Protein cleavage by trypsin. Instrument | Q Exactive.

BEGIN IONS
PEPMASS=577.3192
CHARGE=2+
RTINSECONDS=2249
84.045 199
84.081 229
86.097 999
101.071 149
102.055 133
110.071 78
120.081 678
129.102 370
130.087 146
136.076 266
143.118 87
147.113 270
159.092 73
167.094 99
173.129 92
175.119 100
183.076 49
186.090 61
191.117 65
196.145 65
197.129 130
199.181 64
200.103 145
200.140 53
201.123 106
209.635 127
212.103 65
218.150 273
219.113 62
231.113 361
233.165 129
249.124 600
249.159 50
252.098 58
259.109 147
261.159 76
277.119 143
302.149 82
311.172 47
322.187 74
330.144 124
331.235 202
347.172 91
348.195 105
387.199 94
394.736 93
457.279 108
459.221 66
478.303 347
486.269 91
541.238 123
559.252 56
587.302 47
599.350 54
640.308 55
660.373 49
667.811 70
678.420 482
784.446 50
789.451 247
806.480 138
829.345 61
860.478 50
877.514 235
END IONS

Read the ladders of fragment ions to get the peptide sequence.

From precursor m/z 577.3192 and charge 2+, the neutral mass comes to 1152.624 Da.

y ladder from the C-terminus, baseline water + proton = 19.018:
y1 147.113: +128.095 = K
y2 218.150: +71.037 = A
y3 331.235: +113.085 = L/I
y4 478.303: +147.068 = F
y6 678.420: +200.117 = a gap that fits L/I + S, or T + V (order open)
y7 806.480: +128.060 = Q
y8 877.514: +71.034 = A
Delta (MH+ - last y): 276.12 = a gap that fits E + F (order open)

These steps get as far as [276.12 Da]AQ[200.117 Da]FLAK, leaving the gaps open. L is written for L/I.

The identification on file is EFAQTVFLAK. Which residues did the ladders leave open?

- EF: calculated 276.111, observed 276.12
- TV: calculated 200.116, observed 200.117
The peptide's calculated mass is 1152.618 Da.

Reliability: 99%
Fragment assignments:
84.045 immonium E-H2O
84.081 immonium K-NH3
86.097 immonium L/I
101.071 immonium Q
102.055 a1
120.081 immonium F
129.102 y1-H2O
130.087 y1-NH3
147.113 y1
191.117 internal FA-CO
200.103 internal AQ
200.140 y2-H2O
201.123 y2-NH3
218.150 y2
219.113 internal FA
233.165 internal FL-CO
249.124 a2
259.109 b2-H2O
261.159 internal FL
277.119 b2
330.144 b3-H2O
331.235 y3
347.172 internal FAQ
348.195 internal TVF
394.736 y7-H2O 2+
478.303 y4
559.252 b5-H2O
678.420 y6
789.451 y7-NH3
806.480 y7
877.514 y8